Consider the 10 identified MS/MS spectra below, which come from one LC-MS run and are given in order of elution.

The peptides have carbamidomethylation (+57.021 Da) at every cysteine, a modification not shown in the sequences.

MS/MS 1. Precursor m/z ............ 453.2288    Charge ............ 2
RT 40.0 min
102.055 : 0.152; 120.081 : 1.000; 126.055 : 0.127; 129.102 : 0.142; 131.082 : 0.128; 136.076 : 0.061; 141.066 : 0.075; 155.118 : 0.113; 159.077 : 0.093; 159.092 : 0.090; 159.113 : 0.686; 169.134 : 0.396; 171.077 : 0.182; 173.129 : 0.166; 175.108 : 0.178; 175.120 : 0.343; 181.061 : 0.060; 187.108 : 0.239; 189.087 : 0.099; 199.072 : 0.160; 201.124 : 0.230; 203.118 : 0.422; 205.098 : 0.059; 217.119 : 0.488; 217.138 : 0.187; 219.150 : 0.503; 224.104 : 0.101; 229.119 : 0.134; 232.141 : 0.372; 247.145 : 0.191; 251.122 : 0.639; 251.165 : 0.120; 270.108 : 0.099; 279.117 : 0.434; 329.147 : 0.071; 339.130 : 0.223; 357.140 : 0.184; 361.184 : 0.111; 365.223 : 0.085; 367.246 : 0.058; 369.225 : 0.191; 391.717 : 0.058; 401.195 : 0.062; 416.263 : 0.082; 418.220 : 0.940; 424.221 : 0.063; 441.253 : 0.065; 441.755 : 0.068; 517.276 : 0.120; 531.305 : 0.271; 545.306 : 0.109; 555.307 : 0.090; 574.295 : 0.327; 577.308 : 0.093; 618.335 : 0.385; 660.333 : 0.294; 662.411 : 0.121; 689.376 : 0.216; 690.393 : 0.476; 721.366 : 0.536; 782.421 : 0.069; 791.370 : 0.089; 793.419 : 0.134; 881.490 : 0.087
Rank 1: ESASIWGR, 0.99
Interpreted peaks: a1 102.06, imm W 159.09, y1 175.12, a2 189.09, b2-H2O 199.07, y2 232.14, b3-H2O 270.11, b4-H2O 357.14, y3-NH3 401.20, y3 418.22, y4 531.31, y5 618.34, y6 689.38

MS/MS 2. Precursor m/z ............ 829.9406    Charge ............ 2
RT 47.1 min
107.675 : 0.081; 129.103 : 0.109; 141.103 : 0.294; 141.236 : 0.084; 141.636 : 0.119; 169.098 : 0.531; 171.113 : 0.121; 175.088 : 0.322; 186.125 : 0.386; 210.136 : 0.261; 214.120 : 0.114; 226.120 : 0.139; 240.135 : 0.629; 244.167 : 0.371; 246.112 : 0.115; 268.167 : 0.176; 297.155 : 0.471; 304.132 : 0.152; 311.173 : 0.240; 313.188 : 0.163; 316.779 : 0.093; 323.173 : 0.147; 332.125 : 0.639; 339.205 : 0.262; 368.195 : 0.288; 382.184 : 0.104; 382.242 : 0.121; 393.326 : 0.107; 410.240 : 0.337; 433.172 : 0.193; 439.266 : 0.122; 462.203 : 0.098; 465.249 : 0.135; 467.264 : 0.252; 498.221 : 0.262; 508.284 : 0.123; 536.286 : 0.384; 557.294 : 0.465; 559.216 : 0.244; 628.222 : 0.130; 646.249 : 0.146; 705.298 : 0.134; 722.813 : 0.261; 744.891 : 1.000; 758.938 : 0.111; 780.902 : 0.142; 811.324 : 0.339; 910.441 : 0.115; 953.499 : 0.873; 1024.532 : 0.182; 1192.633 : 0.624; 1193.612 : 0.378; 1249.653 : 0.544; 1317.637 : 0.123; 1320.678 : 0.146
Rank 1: VAPAAGPAAPVAEPSEPK, 0.99
Interpreted peaks: y1-H2O 129.10, b2 171.11, internal-AGP 226.12, internal-APA 240.14, y2 244.17, b3 268.17, internal-PAAG 297.16, internal-APAA 311.17, b4 339.21, b5 410.24, a6 439.27, internal-PAAGPA 465.25, b6 467.26, y5 557.29, y16^2 744.89, y9 953.50, y10 1024.53, y12 1192.63, y13 1249.65, y14 1320.68

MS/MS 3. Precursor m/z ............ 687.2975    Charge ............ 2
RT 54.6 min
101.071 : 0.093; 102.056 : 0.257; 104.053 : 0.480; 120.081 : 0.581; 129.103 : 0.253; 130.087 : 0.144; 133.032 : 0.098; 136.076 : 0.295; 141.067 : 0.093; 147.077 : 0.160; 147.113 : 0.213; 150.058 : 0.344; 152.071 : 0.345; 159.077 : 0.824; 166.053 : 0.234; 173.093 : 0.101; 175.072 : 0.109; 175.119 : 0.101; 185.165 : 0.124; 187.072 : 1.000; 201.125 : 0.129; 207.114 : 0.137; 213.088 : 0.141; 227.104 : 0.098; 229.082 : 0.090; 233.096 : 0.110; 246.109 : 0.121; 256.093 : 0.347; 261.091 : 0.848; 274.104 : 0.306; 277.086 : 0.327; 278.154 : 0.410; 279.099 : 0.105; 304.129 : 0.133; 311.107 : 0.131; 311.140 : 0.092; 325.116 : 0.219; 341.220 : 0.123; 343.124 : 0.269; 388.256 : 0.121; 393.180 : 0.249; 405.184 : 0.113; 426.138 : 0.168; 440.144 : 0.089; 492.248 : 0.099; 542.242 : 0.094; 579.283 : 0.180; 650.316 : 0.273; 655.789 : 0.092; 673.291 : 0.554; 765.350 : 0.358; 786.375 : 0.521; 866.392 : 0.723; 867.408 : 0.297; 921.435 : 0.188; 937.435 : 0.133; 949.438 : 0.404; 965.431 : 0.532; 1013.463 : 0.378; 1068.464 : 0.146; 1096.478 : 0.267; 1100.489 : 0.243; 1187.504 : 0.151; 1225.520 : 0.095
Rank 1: DASSFTDASVDMK, 0.99
Interpreted peaks: imm M 104.05, imm F 120.08, y1-H2O 129.10, y1-NH3 130.09, internal-SS-CO 147.08, y1 147.11, a2 159.08, internal-SS 175.07, b2 187.07, a3 246.11, b3-H2O 256.09, b3 274.10, y2 278.15, b4-H2O 343.12, y3 393.18, y4 492.25, y10-NH3^2 542.24, y5 579.28, y6 650.32, y7 765.35, y8 866.39, y9 1013.46, y10 1100.49

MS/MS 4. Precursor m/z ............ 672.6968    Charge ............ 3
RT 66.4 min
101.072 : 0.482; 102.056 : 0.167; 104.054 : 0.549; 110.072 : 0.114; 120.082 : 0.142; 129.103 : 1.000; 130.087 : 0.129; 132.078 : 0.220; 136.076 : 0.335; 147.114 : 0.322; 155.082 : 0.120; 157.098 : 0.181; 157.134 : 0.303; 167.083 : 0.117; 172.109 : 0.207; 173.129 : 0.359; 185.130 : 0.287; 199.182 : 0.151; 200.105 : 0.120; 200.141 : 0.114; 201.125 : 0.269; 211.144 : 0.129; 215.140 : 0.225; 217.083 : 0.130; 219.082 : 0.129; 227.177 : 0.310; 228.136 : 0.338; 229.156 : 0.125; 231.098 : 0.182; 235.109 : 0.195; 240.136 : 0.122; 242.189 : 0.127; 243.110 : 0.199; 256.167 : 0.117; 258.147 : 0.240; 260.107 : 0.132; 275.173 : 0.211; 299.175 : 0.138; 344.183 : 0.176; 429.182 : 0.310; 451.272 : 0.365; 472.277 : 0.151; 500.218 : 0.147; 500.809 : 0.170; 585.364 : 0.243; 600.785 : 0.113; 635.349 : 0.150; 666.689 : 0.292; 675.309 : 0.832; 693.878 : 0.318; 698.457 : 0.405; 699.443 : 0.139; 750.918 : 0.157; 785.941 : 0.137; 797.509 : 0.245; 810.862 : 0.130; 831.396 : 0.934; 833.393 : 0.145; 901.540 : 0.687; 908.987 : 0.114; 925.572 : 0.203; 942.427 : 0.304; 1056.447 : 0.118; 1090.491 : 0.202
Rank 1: QAVM[Oxidation]AIGVDDVPSKEVLTK, 0.90
Interpreted peaks: a1 101.07, imm E 102.06, imm M 104.05, y1-H2O 129.10, y1-NH3 130.09, y1 147.11, a2 172.11, b2 200.11, b3 299.18, b4-NH3 429.18, y8^2 451.27, b5-NH3 500.22, y9^2 500.81, parent-H2O^3 666.69, y13^2 693.88, y6-H2O 699.44, y15^2 785.94, y8 901.54, y17^2 908.99
Probably mixed in: IKTELLVQMQGVGNNDQK, 3+, precursor 672.36. Ions: b2 242.19, y2 275.17, b4 472.28, b5 585.36, y6 675.31, y8 831.40, b8 925.57

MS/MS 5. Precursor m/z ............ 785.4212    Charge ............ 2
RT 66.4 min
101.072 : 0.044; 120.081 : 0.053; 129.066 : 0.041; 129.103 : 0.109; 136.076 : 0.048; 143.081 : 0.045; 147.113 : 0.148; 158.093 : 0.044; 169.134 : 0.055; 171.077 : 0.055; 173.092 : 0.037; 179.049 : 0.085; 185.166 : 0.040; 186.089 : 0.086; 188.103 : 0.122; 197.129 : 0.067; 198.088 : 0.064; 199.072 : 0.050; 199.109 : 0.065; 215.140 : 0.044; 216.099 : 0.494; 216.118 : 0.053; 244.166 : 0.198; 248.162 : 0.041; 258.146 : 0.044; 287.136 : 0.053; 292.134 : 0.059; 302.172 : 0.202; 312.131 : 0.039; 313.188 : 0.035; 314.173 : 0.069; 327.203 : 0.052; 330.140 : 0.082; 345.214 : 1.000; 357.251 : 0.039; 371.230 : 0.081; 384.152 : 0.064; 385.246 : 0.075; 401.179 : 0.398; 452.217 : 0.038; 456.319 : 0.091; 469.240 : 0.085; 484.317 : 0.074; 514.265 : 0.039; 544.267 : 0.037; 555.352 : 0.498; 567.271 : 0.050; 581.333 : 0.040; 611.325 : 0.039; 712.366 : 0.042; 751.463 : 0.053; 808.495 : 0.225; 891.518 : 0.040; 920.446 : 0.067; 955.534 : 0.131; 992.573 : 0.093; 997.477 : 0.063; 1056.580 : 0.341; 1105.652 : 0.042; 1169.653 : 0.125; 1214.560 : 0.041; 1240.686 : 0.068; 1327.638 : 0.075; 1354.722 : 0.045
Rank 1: NTNALTM[Oxidation]GPVPLPTK, 0.99
Interpreted peaks: y1-H2O 129.10, y1 147.11, internal-NA-CO 158.09, internal-PV-CO 169.13, internal-NA 186.09, a2 188.10, internal-PV 197.13, b2-H2O 198.09, b2-NH3 199.07, internal-PT 199.11, internal-LT 215.14, b2 216.10, y2 248.16, internal-TNA 287.14, b3-H2O 312.13, y3-H2O 327.20, b3 330.14, y3 345.21, b4-NH3 384.15, b4 401.18, b5 514.27, y5 555.35, y7 751.46, y8 808.50, y9 955.53, y10-CH4SO 992.57, b10-H2O 997.48, y10 1056.58, y11 1169.65, y12 1240.69, y13 1354.72

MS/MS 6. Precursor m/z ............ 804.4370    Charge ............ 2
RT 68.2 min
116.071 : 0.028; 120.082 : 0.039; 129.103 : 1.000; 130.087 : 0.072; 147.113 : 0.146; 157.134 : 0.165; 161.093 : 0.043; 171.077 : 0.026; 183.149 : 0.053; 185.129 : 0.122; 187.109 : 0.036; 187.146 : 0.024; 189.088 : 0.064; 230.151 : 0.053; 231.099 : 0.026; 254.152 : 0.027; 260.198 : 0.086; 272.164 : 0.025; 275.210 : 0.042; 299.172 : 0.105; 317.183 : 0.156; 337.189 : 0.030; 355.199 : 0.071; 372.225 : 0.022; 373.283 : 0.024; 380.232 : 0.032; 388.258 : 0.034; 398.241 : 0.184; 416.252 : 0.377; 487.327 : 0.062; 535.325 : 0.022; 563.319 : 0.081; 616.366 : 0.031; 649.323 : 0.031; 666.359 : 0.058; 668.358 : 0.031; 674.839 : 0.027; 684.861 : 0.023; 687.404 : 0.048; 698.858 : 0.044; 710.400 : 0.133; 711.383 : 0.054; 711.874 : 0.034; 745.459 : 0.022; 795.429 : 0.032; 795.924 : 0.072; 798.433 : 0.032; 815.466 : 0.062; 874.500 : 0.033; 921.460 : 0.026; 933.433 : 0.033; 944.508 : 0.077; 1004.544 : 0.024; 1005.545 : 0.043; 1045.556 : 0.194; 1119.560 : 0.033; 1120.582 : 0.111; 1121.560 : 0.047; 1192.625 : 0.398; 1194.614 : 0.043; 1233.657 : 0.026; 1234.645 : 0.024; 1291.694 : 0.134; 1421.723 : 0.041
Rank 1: STKVFTEQAENLLK, 0.99
Interpreted peaks: imm F 120.08, y1-H2O 129.10, y1-NH3 130.09, y1 147.11, a2 161.09, b2-H2O 171.08, b2 189.09, internal-TK 230.15, internal-TE 231.10, y2 260.20, b3-H2O 299.17, b3 317.18, y3 373.28, a4 388.26, b4-H2O 398.24, b4 416.25, y4 487.33, a5 535.33, b5 563.32, y5 616.37, b12^2 674.84, y6 687.40, y12^2 710.40, parent-H2O^2 795.43, parent-NH3^2 795.92, y7-NH3 798.43, y7 815.47, y8 944.51, y9 1045.56, b10 1121.56, y10 1192.63, y11 1291.69

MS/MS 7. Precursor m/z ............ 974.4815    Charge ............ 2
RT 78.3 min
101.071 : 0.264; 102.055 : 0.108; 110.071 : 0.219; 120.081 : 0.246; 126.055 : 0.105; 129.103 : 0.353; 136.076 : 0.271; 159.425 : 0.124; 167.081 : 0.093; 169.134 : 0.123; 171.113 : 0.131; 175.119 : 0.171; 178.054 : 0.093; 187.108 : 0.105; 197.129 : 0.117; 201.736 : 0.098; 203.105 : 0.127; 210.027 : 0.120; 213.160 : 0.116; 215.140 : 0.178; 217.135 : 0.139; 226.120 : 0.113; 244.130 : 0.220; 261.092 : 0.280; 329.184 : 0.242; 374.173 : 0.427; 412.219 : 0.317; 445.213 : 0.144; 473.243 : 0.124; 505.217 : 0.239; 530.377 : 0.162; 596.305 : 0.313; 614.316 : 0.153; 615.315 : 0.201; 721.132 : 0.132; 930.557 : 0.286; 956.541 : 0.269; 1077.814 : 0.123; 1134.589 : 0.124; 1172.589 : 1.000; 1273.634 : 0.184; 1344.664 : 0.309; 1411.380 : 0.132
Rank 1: EMIMVATPGSVTEAELNR, 0.90
Interpreted peaks: a1 102.06, y1 175.12, internal-GSV-H2O 226.12, internal-GSV 244.13, b2 261.09, b3 374.17, b4 505.22, y11 1172.59, y12 1273.63, y13 1344.66

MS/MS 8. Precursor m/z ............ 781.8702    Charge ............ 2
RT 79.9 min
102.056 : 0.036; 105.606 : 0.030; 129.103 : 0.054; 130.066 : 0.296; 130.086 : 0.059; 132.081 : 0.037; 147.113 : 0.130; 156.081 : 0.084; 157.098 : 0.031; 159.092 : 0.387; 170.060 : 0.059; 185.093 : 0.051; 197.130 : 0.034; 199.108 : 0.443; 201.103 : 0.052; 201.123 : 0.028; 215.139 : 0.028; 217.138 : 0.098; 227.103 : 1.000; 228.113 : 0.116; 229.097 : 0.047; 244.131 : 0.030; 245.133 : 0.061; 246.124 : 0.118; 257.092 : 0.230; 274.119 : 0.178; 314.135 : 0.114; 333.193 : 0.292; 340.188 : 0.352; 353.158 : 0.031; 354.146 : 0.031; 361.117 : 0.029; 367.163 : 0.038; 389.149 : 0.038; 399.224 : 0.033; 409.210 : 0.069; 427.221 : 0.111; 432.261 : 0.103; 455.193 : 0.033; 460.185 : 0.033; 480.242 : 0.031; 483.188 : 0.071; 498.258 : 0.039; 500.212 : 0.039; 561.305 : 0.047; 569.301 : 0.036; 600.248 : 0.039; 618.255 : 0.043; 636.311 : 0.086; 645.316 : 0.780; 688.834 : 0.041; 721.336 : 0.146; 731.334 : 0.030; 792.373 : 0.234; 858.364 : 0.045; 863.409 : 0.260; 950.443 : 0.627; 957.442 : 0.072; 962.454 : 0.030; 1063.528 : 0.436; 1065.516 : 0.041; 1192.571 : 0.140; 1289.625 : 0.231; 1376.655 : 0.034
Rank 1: WSPELSAACEVWK, 0.99
Interpreted peaks: imm E 102.06, y1-H2O 129.10, y1-NH3 130.09, y1 147.11, internal-SP-CO 157.10, imm W 159.09, internal-SP 185.09, internal-PE-CO 199.11, internal-LS 201.12, internal-PE 227.10, a2 246.12, b2 274.12, internal-SPE 314.14, y2 333.19, internal-PEL 340.19, b3-H2O 353.16, internal-ACE 361.12, internal-CEV 389.15, internal-SPEL 427.22, y3 432.26, internal-ACEV 460.19, internal-PELSA 498.26, b4 500.21, y4 561.31, y11-H2O^2 636.31, y11^2 645.32, y12^2 688.83, y5 721.34, y6 792.37, y7 863.41, y8 950.44, y9 1063.53, y10 1192.57, y11 1289.63, y12 1376.66

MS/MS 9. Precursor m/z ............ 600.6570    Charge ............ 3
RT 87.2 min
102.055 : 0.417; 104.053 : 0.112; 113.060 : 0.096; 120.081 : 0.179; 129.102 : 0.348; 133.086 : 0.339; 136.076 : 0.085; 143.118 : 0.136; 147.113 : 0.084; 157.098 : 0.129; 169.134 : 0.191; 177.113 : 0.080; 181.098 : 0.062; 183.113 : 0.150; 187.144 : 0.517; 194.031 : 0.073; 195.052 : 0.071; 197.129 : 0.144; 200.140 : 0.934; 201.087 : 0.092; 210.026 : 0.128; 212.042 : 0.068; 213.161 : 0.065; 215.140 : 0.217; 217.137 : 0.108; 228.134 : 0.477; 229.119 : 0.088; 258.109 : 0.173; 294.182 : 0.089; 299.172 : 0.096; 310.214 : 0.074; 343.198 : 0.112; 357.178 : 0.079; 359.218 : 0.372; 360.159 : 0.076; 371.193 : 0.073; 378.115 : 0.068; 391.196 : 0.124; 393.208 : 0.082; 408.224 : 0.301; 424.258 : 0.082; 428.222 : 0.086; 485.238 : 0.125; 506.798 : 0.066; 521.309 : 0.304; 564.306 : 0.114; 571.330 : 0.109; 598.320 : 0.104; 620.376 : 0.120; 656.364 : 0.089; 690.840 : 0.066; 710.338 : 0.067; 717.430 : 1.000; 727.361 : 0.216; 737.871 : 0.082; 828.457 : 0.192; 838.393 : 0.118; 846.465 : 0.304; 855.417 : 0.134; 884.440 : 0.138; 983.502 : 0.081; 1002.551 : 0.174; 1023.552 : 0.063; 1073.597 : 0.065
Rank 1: NIAEGIEAGVEPVLNFK, 0.99
Interpreted peaks: imm E 102.06, imm F 120.08, y1-H2O 129.10, y1 147.11, internal-GV 157.10, internal-PV-CO 169.13, internal-PV 197.13, a2 200.14, internal-AE 201.09, internal-VL 213.16, b2 228.13, internal-VE 229.12, internal-AEG 258.11, y2 294.18, b3 299.17, internal-PVL 310.21, internal-EAGV 357.18, y6^2 359.22, internal-IAEG 371.19, y3-NH3 391.20, y3 408.22, internal-PVLN 424.26, b5 485.24, y4 521.31, b6 598.32, y5 620.38, b7-NH3 710.34, y6 717.43, b7 727.36, y7-H2O 828.46, b9-NH3 838.39, y7 846.47, b9 855.42, y9 1002.55, y10 1073.60

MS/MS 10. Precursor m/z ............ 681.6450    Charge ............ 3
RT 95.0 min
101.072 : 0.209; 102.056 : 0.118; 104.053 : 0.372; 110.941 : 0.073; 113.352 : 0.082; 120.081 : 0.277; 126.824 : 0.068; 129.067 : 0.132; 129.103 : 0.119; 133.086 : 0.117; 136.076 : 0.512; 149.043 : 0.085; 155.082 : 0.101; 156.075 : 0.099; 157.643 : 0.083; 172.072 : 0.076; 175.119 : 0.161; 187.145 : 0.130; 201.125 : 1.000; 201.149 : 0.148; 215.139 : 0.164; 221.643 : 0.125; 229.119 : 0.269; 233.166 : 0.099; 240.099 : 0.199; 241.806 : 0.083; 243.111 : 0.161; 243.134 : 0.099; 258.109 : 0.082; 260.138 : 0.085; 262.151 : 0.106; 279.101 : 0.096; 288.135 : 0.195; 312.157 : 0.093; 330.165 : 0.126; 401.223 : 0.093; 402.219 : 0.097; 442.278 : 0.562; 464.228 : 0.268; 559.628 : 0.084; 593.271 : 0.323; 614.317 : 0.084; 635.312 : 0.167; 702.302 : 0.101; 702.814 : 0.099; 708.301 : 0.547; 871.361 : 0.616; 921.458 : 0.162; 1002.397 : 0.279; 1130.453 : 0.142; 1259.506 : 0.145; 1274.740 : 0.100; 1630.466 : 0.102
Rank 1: DITLNGAVEQMYDEMASR, 0.99
Interpreted peaks: imm Q 101.07, imm E 102.06, imm M 104.05, internal-GA 129.07, imm Y 136.08, internal-NG 172.07, y1 175.12, internal-IT-CO 187.15, a2 201.13, internal-IT 215.14, b2 229.12, internal-EQ-H2O 240.10, internal-NGA 243.11, internal-EQ 258.11, y2 262.15, y5-H2O^2 288.14, b3-H2O 312.16, b3 330.17, y4 464.23, y5 593.27, b6 614.32, y6 708.30, y7 871.36, y8 1002.40, y9 1130.45, y10 1259.51

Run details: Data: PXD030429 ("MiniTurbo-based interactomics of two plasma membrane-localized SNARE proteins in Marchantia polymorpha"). Material from Marchantia polymorpha was analysed. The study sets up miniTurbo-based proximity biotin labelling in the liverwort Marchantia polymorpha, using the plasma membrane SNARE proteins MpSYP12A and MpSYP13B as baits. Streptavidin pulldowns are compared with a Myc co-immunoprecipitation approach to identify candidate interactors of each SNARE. Streptavidin or Myc-Trap pulldown, on-bead trypsin digestion, stage-tip desalting; nanoLC C18 (EASY-nLC) coupled to Q Exactive (Plus), DDA Top10/Top15 HCD. Digestion protease: trypsin. Setup: Q Exactive, HCD.